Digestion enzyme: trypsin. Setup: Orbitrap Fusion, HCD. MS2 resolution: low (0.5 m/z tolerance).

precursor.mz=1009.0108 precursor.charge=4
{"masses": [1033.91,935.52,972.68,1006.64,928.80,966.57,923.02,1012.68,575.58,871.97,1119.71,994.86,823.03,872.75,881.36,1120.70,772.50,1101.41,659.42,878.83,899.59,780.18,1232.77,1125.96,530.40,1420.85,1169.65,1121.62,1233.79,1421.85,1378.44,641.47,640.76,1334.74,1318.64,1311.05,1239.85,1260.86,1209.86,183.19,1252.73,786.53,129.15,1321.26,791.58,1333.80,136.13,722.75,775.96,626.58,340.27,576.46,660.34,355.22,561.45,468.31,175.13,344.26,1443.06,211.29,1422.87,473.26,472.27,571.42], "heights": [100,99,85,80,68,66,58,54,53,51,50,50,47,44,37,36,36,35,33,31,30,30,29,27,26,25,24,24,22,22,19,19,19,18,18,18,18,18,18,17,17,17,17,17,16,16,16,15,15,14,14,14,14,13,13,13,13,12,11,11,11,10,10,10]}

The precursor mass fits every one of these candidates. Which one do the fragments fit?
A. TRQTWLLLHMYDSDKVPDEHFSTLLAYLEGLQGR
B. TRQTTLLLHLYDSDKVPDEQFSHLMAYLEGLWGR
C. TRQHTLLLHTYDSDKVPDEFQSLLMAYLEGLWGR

Choice A (TRQTWLLLHMYDSDKVPDEHFSTLLAYLEGLQGR).

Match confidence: very high, 99%
Matched peaks:
- 136.13: Imm-Y
- 175.13: y1
- 468.31: y8^2+
- 473.26: y4
- 530.40: y5
- 575.58: b9^2+
- 659.42: y6
- 660.34: y6 13C
- 722.75: b11^2+
- 772.50: y7
- 780.18: b12^2+
- 786.53: b6
- 823.03: b20^3+
- 881.36: b14^2+
- 899.59: b7
- 935.52: y8
- 994.86: b16^2+
- 1006.64: y9
- 1012.68: b8
- 1033.91: b26^3+
- 1119.71: y10
- 1120.70: y10 13C
- 1125.96: b28^3+
- 1232.77: y11
- 1252.73: a10
- 1333.80: y12
- 1420.85: y13
- 1421.85: y13 13C
- 1443.06: y25^2+